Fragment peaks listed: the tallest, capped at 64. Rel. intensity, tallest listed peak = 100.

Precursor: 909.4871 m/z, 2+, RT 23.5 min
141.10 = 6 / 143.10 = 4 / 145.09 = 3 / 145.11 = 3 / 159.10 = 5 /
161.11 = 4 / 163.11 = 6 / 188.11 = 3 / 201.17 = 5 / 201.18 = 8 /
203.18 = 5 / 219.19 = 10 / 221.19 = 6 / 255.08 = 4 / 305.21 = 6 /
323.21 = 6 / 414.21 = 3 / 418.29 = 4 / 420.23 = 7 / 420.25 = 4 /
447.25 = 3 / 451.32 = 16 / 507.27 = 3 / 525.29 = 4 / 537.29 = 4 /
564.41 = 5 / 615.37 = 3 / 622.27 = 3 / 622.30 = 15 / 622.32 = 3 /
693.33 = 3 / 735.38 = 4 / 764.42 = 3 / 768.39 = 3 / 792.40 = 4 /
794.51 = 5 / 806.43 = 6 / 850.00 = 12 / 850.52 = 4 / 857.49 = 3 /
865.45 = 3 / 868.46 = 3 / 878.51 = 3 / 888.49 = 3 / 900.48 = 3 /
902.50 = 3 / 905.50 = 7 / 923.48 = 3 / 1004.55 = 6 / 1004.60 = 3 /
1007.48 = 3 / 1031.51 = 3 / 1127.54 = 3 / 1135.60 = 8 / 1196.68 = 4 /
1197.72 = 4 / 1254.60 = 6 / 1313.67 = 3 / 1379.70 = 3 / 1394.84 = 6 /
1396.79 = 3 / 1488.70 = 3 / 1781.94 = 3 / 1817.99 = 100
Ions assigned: 1817.99 precursor | 451.32 y1 | 622.30 b3 | 420.23 b1 | 1254.60 b9 | 564.41 y2 | 794.51 y4 | 792.40 b5 | 1196.68 y8 | 507.27 b2 | 693.33 b4 | 900.48 precursor-H2O 2+ | 1007.48 b7-NH3
Interpretation: [iTRAQ8plex]-DSN[Deamidated]AVMTMVIK[iTRAQ8plex]
Confidence: 0.99
Mods: an iTRAQ 8-plex tag on the N-terminus, deamidation on N3 and an iTRAQ 8-plex tag on K11; Calculated mass: 1816.9888 Da; Backbone bonds with an ion: 8 of 10; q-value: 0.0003; Measured neutral mass: 1816.960 Da; Order not fixed by the main ion series: M6-T7, M8-V9

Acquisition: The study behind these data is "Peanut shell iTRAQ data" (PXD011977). This one is from Arachis hypogaea. Recorded for this sample: run type: fraction series; material: shell; extract: high-pH reversed-phase peptide fraction; itraq channels: mixed treatment conditions. The sample was digested using trypsin. Mass spectrometer: TripleTOF 5600.